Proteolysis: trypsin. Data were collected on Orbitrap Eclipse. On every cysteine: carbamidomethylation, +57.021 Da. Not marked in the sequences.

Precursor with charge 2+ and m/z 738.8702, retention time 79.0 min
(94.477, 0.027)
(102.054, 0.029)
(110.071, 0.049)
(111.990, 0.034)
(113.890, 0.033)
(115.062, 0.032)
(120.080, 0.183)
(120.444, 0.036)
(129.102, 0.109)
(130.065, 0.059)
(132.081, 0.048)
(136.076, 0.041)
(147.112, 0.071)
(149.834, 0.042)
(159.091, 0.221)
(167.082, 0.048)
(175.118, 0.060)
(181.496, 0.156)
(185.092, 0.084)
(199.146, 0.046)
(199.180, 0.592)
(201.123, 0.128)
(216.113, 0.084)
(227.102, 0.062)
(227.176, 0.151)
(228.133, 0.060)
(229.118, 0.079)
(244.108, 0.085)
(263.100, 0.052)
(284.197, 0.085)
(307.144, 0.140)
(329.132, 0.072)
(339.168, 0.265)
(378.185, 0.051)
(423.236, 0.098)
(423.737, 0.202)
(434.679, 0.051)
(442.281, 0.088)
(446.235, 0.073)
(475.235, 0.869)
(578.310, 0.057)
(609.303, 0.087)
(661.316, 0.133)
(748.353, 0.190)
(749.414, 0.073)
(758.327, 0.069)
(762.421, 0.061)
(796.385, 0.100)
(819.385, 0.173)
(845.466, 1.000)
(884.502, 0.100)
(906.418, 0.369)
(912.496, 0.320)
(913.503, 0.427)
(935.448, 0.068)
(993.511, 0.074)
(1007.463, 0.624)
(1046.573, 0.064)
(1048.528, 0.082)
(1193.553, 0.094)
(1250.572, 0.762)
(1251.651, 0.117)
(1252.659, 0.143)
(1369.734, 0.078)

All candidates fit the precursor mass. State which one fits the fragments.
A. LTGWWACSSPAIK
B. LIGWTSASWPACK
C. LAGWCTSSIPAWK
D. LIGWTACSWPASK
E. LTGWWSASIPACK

Choose B, LIGWTSASWPACK. b and y ions matched to peaks: 1 for A, 13 for B, 1 for C, 7 for D and 4 for E.

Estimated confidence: 99%
Peak annotations: 129.102: y_1-H2O | 147.112: y_1 | 159.091: imm(W) | 199.180: a_2 | 216.113: internal GW-CO | 227.176: b_2 | 244.108: internal GW | 284.197: b_3 | 307.144: y_2 | 329.132: internal PAC | 378.185: y_3 | 475.235: y_4 | 661.316: y_5 | 748.353: y_6 | 819.385: y_7 | 906.418: y_8 | 1007.463: y_9 | 1193.553: y_10 | 1250.572: y_11